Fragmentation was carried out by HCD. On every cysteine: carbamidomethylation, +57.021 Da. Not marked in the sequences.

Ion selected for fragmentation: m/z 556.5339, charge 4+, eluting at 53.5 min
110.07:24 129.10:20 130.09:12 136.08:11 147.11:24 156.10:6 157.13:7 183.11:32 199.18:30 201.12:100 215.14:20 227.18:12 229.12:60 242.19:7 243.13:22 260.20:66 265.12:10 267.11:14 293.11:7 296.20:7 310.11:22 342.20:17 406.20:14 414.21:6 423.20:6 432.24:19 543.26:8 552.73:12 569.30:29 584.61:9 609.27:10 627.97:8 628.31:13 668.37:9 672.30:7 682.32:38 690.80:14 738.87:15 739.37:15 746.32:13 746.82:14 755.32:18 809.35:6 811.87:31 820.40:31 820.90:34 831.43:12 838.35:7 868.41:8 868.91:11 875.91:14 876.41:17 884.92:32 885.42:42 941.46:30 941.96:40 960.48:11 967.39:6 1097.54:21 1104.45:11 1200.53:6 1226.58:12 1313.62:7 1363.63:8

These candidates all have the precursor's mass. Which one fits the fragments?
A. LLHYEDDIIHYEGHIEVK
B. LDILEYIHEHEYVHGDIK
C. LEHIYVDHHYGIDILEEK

B
Matched b and y ions by option: 3 for A, 18 for B and 3 for C.

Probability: 99%
Fragment assignments: 201.12 [a2]; 260.20 [y2]; 229.12 [b2]; 885.42 [y14(2+) M+1]; 941.96 [y15(2+) M+1]; 682.32 [y11(2+)]; 820.90 [y13(2+) M+1]; 884.92 [y14(2+)]; 820.40 [y13(2+)]; 941.46 [y15(2+)]; 199.18 [int IL-CO]; 569.30 [y5]; 147.11 [y1]; 110.07 [imm. H]; 243.13 [int LE]; 310.11 [int HGD]; 1097.54 [y9]; 129.10 [y1-H2O]; 215.14 [int LE-CO]; 432.24 [y4]; 876.41 [y14-H2O(2+) M+1]; 342.20 [b3]; 739.37 [y12(2+) M+1]; 738.87 [y12(2+)]; 875.91 [y14-H2O(2+)]; 406.20 [int LEY]; 267.11 [int HE]; 628.31 [y15(3+) M+1]; 831.43 [y7]; 130.09 [y1-NH3]; 1226.58 [y10]; 227.18 [int IL]; 136.08 [imm. Y]; 960.48 [y8]; 265.12 [int EY-CO]; 668.37 [y6]; 543.26 [int EYIH]; 627.97 [y15(3+)]; 1363.63 [y11]; 242.19 [y2-H2O]; 293.11 [int EY]; 414.21 [int YIH]; 423.20 [int HGDI]